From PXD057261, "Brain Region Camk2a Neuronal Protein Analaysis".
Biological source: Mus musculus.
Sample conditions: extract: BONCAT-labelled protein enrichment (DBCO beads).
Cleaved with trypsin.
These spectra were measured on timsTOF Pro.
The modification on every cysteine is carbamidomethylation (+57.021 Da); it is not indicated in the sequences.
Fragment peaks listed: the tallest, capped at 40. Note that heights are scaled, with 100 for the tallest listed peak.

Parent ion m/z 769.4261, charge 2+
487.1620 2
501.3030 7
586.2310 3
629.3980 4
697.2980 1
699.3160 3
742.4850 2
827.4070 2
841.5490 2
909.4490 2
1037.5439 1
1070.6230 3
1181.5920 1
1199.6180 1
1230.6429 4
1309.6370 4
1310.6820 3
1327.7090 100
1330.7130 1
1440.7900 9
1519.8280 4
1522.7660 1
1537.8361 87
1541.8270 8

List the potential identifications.
PLPCNDVIKPGTVK, probability 99%

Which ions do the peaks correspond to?
y5	501.3030
y6	629.3980
y7	742.4850
y8	841.5490
y10	1070.6230
y11	1230.6429
y12	1327.7090
y13	1440.7900
b6	697.2980
b8	909.4490
b9	1037.5439
y12-NH3	1310.6820
p	1537.8361
int(PCND)	487.1620
int(PCNDV)	586.2310
int(PCNDVI)	699.3160

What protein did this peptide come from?
DnaJ homolog subfamily B member 5 (Dnajb5, O89114), residues 289 to 302.